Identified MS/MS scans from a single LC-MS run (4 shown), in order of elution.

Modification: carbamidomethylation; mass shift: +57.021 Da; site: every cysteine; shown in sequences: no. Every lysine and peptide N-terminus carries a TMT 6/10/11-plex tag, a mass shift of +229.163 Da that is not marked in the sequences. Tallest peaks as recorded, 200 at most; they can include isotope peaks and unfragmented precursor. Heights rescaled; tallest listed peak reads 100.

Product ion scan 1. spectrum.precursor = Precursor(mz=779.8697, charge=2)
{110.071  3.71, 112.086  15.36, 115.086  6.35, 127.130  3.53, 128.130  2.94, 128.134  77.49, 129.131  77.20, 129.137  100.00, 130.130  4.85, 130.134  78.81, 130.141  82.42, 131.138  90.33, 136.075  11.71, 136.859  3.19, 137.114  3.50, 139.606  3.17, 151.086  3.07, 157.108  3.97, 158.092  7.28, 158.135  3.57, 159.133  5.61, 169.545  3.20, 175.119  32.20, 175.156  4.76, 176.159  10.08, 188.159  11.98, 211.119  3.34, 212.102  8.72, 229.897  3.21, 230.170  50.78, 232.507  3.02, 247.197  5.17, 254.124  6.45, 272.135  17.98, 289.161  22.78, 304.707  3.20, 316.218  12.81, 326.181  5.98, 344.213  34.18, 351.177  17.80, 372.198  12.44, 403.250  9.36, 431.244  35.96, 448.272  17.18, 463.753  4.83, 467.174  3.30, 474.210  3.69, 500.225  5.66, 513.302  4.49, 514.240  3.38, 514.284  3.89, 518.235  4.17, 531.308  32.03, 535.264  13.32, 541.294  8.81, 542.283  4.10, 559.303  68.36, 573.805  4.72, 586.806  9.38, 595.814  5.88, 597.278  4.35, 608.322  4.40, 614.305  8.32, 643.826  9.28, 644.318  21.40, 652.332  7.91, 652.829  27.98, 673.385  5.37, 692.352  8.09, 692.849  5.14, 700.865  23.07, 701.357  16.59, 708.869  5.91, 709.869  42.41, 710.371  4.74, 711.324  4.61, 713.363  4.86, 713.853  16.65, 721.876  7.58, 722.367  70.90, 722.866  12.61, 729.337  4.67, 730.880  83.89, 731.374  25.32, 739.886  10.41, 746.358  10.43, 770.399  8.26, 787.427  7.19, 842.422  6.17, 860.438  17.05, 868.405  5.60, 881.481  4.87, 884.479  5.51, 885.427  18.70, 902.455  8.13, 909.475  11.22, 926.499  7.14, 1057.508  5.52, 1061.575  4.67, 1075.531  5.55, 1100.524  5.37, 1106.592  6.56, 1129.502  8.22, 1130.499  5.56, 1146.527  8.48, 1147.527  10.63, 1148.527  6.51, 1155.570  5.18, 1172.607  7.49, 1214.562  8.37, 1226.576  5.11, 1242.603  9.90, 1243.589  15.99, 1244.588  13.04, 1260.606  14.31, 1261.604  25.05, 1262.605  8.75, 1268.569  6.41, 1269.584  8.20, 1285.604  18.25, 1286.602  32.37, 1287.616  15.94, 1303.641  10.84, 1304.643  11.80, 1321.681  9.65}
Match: NSQPNRYT[+79.9663]NR (very high, 99%)
Mods: phosphorylation on T8 | Chemical formula: C58[13C]4H101N21[15N]O23P | Observed mass: 1557.725 Da | Order not fixed by the main ion series: P4-N5, Y7-T8
Ion assignments:
y1: 175.119
y2: 289.161
b1: 344.213
b2: 431.244
b3: 559.303
b5: 770.399
b6: 926.499
b6++: 463.753
y1-H2O: 157.108
y1-NH3: 158.092
y2-NH3: 272.135
y3-H3PO4: 372.198
y4-H3PO4: 535.264
y7-H3PO4: 902.455
b3-H2O: 541.294
b6-NH3: 909.475
b8-H3PO4: 1172.607
b8-H3PO4++: 586.806
b9-H3PO4++: 643.826
a1: 316.218
a2: 403.250
a3: 531.308
precursor-H3PO4++: 730.880
immonium R-NH3: 112.086
immonium Y: 136.075
cleaved tag: 230.170
reporter: 127.130
reporter: 128.130
reporter: 128.134
reporter: 129.131
reporter: 129.137
reporter: 130.130
reporter: 130.134
reporter: 130.141
reporter: 131.138

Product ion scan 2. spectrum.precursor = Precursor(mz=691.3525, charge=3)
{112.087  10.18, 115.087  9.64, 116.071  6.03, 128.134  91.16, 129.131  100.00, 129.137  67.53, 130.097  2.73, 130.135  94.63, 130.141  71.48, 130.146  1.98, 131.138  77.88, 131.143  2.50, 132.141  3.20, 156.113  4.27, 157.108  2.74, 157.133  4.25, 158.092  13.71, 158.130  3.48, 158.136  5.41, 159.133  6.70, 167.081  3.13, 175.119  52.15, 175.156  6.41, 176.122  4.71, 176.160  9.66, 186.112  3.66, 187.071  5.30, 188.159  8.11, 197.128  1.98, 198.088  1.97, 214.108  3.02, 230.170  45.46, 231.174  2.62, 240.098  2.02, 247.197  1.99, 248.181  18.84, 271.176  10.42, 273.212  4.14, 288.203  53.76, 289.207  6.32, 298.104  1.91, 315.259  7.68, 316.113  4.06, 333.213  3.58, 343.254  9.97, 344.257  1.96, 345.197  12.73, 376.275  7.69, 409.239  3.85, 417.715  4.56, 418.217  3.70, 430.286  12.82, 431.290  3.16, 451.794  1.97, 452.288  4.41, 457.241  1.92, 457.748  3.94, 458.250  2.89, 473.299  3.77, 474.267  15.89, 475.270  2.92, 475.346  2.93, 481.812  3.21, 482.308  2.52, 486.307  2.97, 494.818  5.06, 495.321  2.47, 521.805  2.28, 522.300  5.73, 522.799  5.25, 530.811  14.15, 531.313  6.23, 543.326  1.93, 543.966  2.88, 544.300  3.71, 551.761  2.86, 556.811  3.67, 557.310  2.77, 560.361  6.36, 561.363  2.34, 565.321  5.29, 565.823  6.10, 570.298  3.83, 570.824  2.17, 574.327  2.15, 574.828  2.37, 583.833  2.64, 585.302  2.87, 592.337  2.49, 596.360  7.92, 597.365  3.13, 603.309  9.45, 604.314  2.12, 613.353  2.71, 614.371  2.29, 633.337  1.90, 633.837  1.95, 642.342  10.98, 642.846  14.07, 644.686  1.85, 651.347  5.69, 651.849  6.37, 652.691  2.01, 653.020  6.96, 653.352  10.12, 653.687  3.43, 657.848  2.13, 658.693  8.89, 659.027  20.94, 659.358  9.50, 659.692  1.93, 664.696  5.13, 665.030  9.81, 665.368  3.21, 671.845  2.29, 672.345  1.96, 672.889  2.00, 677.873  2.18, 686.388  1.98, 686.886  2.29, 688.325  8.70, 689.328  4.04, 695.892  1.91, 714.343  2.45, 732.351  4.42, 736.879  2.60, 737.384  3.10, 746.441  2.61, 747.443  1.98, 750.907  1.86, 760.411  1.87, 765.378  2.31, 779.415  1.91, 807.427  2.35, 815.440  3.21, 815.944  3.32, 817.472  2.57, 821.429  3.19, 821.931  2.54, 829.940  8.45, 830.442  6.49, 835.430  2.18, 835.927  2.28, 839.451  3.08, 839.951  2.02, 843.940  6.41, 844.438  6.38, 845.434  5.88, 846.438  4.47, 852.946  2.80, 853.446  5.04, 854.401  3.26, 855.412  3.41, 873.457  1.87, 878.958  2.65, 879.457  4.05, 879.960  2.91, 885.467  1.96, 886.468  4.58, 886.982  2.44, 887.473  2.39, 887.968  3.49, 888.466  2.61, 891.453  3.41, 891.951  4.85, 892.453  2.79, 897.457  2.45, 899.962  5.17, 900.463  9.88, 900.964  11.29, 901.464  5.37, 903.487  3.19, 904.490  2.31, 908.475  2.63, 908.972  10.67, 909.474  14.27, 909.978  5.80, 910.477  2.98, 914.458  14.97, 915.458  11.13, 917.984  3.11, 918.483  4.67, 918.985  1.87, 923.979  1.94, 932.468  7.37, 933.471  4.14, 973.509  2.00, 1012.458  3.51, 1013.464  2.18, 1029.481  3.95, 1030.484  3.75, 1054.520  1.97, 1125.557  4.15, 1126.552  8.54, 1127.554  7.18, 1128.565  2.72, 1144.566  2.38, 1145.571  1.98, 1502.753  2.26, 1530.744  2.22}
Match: DSKRDS[+79.9663]LEEGELR (very high, 99%)
Mods: phosphorylation on S6 | Chemical formula: C77[13C]8H145N22[15N]2O33P | Observed mass: 2071.036 Da | Order not fixed by the main ion series: S2-R4, S6-L7, G10-E11
Ion assignments:
y1: 175.119
y2: 288.203
y4: 474.267
y5: 603.309
y6: 732.351
b1: 345.197
b4++: 473.299
b5++: 530.811
y1-H2O: 157.108
y1-NH3: 158.092
y2-NH3: 271.176
y4-NH3: 457.241
y5-H2O: 585.302
y6-H2O: 714.343
y8-H3PO4: 914.458
y9-H3PO4: 1029.481
y12-H3PO4++: 815.440
b5-H2O++: 521.805
b5-NH3++: 522.300
b6-H3PO4++: 565.321
b8-H3PO4++: 686.388
b9-H3PO4++: 750.907
b10-H3PO4++: 779.415
b11-H3PO4++: 843.940
precursor-H3PO4+++: 658.693
int(EEG-H2O): 298.104
int(EEG): 316.113
immonium R-NH3: 112.087
cleaved tag: 230.170
reporter: 128.134
reporter: 129.131
reporter: 129.137
reporter: 130.135
reporter: 130.141
reporter: 130.146
reporter: 131.138
reporter: 131.143
reporter 13C: 132.141
y1 13C: 176.122
cleaved tag 13C: 231.174
y2 13C: 289.207
y4 13C: 475.270
b5-NH3++ 13C: 522.799
b5++ 13C: 531.313
b6-H3PO4++ 13C: 565.823
y5 13C: 604.314
b8-H3PO4++ 13C: 686.886
y12-H3PO4++ 13C: 815.944
b11-H3PO4++ 13C: 844.438
y8-H3PO4 13C: 915.458
y9-H3PO4 13C: 1030.484

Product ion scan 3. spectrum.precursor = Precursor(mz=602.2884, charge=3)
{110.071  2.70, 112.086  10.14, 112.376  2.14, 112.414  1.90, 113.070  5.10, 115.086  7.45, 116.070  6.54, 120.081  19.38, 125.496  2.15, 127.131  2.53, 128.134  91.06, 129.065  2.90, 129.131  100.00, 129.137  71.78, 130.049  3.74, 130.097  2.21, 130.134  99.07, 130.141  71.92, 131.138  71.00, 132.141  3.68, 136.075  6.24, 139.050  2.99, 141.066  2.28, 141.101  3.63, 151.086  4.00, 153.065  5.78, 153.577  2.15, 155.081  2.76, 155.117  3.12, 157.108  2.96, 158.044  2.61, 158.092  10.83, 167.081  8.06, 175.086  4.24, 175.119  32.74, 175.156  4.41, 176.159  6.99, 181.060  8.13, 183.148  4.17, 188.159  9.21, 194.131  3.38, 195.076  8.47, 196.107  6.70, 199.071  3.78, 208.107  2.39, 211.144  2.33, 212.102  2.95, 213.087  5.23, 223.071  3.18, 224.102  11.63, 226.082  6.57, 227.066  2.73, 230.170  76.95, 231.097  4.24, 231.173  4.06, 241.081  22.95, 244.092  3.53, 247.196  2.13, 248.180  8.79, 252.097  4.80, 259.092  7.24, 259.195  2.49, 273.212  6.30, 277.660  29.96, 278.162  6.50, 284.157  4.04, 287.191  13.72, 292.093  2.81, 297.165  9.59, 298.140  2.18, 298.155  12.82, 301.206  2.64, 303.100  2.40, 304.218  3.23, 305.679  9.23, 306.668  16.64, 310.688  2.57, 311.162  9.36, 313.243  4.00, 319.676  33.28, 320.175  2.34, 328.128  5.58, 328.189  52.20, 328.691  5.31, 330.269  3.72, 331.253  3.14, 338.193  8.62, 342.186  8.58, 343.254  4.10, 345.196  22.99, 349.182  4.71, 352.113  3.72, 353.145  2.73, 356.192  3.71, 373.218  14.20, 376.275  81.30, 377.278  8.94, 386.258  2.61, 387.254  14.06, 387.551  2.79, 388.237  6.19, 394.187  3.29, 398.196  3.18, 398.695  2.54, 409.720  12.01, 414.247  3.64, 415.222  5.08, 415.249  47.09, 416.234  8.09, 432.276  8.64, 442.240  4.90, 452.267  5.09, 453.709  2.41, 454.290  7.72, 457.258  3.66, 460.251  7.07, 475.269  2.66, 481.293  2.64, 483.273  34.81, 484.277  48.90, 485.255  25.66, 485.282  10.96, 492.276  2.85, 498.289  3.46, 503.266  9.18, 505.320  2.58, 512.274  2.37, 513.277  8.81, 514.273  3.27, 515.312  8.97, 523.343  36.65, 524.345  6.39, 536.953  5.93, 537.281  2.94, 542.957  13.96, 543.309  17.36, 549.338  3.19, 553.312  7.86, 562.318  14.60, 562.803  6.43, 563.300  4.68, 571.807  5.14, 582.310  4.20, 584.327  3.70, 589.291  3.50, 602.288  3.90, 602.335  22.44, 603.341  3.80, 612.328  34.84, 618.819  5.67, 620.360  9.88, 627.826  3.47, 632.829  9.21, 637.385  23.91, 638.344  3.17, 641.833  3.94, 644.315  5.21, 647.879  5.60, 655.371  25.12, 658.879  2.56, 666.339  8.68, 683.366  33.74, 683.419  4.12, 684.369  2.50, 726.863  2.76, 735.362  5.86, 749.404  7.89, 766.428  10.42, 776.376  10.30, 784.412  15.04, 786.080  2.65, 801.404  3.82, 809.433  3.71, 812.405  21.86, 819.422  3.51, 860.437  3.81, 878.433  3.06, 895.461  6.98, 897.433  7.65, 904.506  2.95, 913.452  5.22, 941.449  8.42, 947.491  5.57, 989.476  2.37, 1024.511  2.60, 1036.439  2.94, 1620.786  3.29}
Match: GQQS[+79.9663]AEEENFK (very high, 99%)
Mods: phosphorylation on S4 | Chemical formula: C68[13C]8H120N17[15N]2O29P | Observed mass: 1803.843 Da | Order not fixed by the main ion series: S4-A5
Ion assignments:
y1: 376.275
y2: 523.343
y3: 637.385
y4: 766.428
y6: 1024.511
b1: 287.191
b2: 415.249
b3: 543.309
y3-NH3: 620.360
y4-NH3: 749.404
b4-H3PO4: 612.328
b5-H3PO4: 683.366
b6-H3PO4: 812.405
b7-H3PO4: 941.449
a1: 259.195
a2: 387.254
a3: 515.312
precursor+++: 602.288
immonium F: 120.081
cleaved tag: 230.170
reporter: 127.131
reporter: 128.134
reporter: 129.131
reporter: 129.137
reporter: 130.134
reporter: 130.141
reporter: 131.138
reporter 13C: 132.141
cleaved tag 13C: 231.173
y1 13C: 377.278
y2 13C: 524.345
b5-H3PO4 13C: 684.369

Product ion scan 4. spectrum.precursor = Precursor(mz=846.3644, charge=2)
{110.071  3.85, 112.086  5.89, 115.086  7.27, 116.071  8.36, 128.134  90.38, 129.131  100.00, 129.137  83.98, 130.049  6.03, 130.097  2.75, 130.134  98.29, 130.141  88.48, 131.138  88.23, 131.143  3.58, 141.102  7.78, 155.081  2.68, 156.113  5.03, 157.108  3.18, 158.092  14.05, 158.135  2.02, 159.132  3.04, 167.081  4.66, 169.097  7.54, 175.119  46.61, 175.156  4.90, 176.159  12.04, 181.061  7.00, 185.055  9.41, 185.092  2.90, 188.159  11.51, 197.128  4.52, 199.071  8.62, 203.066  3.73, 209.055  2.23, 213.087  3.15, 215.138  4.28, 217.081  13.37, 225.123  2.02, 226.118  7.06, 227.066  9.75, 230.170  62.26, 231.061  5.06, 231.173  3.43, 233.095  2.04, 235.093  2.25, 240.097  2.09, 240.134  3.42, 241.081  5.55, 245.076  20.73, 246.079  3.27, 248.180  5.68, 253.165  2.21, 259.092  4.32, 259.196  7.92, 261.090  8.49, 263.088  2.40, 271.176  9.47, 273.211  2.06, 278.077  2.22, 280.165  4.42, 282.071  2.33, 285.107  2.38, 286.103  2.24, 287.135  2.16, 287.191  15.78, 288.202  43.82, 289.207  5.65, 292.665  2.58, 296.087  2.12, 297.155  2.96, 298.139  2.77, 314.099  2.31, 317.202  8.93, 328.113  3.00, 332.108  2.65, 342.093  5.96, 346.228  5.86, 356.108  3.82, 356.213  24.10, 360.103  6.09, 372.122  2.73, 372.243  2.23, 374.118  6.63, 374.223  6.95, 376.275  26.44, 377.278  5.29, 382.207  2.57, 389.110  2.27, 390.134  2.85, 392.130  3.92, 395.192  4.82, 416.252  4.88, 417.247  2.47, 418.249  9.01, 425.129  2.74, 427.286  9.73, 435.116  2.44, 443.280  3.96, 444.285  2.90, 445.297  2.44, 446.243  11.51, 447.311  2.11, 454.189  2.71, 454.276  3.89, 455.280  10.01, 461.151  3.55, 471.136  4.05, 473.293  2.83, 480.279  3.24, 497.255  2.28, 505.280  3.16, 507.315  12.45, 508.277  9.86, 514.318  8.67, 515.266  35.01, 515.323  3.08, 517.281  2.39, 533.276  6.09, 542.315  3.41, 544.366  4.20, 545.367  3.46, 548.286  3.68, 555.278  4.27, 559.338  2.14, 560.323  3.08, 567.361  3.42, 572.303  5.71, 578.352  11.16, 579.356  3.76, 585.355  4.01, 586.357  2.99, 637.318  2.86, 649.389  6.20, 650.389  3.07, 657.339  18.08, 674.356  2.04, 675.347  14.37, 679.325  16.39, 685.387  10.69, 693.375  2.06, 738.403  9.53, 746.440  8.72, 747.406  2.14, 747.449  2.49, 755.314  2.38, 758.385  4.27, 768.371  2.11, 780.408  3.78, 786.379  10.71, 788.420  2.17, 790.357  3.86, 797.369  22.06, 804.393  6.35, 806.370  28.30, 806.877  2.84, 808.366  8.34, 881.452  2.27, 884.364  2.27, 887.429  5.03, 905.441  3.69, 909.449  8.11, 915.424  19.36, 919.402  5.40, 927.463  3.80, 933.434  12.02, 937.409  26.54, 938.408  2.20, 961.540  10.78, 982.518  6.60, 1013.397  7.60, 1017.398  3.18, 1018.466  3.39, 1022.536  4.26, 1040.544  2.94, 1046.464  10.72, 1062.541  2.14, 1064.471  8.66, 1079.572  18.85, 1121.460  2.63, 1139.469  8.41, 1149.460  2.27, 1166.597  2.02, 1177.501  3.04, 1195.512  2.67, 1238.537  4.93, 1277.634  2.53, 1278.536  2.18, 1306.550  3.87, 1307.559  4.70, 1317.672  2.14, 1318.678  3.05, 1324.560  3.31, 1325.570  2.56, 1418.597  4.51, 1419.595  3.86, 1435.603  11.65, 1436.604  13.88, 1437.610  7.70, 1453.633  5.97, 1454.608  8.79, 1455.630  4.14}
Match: GS[+79.9663]VSDEEMMELR (very high, 99%)
Mods: phosphorylation on S2 | Chemical formula: C62[13C]4H112N16[15N]O28PS2 | Observed mass: 1690.714 Da | Order not fixed by the main ion series: S4-D5
Ion assignments:
y1: 175.119
y2: 288.202
y3: 417.247
y4: 548.286
y5: 679.325
y6: 808.366
y7: 937.409
y9: 1139.469
y10: 1238.537
b1: 287.191
b2: 454.189
b5: 755.314
b6: 884.364
b7: 1013.397
y1-H2O: 157.108
y1-NH3: 158.092
y2-NH3: 271.176
y6-H2O: 790.357
y7-H2O: 919.402
y9-H2O: 1121.460
y11-H3PO4: 1307.559
b2-H3PO4: 356.213
b3-H3PO4: 455.280
b4-H3PO4: 542.315
b5-H3PO4: 657.339
b6-H3PO4: 786.379
b7-H3PO4: 915.424
b8-H3PO4: 1046.464
b9-H3PO4: 1177.501
b10-H3PO4: 1306.550
a1: 259.196
precursor-H3PO4++: 797.369
int(SDE-H2O): 314.099
int(SDE): 332.108
int(DEE-H2O): 356.108
int(EEM-H2O): 372.122
int(DEE): 374.118
int(EEM): 390.134
int(EMM): 392.130
int(SDEE): 461.151
immonium R-NH3: 112.086
cleaved tag: 230.170
reporter: 128.134
reporter: 129.131
reporter: 129.137
reporter: 130.134
reporter: 130.141
reporter: 131.138
reporter: 131.143
cleaved tag 13C: 231.173
y2 13C: 289.207
y7 13C: 938.408

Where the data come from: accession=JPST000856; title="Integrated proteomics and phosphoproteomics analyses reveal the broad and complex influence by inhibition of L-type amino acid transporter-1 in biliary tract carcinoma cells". Sample origin: Homo sapiens. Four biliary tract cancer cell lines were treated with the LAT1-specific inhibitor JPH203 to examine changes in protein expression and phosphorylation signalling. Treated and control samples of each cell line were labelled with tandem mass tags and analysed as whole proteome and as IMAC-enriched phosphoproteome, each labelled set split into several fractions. Experimental condition: strain: KKU-213; material: biliary tract cancer cells; extract: IMAC phosphopeptide enrichment. The proteins underwent trypsin digestion. Run on Q Exactive.